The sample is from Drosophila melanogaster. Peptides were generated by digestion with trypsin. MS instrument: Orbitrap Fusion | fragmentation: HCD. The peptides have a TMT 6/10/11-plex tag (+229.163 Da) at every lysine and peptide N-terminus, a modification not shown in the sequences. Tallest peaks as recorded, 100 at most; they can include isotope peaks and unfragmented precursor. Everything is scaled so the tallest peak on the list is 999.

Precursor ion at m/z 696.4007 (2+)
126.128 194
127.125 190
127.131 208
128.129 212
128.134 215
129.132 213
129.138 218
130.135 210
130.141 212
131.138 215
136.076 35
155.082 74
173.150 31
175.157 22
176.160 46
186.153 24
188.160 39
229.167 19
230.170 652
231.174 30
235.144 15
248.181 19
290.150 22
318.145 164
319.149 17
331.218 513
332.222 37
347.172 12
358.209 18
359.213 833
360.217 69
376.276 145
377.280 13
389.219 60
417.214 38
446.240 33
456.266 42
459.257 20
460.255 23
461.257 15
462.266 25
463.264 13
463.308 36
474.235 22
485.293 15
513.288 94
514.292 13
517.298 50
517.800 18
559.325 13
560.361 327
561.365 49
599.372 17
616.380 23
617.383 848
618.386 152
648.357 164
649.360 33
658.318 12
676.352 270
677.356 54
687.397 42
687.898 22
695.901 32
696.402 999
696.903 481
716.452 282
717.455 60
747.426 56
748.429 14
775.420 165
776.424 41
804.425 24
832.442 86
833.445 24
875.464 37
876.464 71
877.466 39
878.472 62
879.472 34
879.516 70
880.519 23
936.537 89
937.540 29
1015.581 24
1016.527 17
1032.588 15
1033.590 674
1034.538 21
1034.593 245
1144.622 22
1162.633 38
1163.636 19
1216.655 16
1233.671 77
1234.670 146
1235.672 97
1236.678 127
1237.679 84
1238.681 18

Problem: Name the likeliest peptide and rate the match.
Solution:
  EPGYVGPSK - confident

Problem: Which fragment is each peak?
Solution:
ion	m/z
y1 +K	376.276
y2 +S	463.308
y3 +P	560.361
y4 +G	617.383
y5 +V	716.452
y6 +Y	879.516
y7 +G	936.537
y8 +P	1033.590
y8++	517.298
b1 +E	359.213
b2 +P	456.266
b3 +G	513.288
b4 +Y	676.352
b5 +V	775.420
b6 +G	832.442
b8 +PS	1016.527
y4-H2O	599.372
y7-NH3++	460.255
y8-H2O	1015.581
a1	331.218
a3	485.293
a4	648.357
a5	747.426
precursor-H2O++	687.397
precursor++	696.402
internal-PG	155.082
internal-PGY	318.145
internal-PGYV	417.214
internal-PGYVG	474.235
Imm-Y	136.076
cleaved tag	230.170
reporter ion	126.128
reporter ion	127.125
reporter ion	127.131
reporter ion	128.129
reporter ion	128.134
reporter ion	129.132
reporter ion	129.138
reporter ion	130.135
reporter ion	130.141
reporter ion	131.138
cleaved tag isotope	231.174
internal-PGY isotope	319.149
a1 isotope	332.222
b1 isotope	360.217
y1 isotope	377.280
b3 isotope	514.292
y8++ isotope	517.800
y3 isotope	561.365
y4 isotope	618.386
a4 isotope	649.360
b4 isotope	677.356
precursor-H2O++ isotope	687.898
precursor++ isotope	696.903
y5 isotope	717.455
a5 isotope	748.429
b5 isotope	776.424
b6 isotope	833.445
y6 isotope	880.519
y7 isotope	937.540
y8 isotope	1034.593

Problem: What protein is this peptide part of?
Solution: Protein 4.1 homolog (cora, Q9V8R9), residues 722 to 730.

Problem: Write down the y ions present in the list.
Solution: y1, y2, y3, y4, y5, y6, y7 and y8.

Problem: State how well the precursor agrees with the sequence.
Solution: Error +0.5 ppm vs. calculated m/z 696.4004.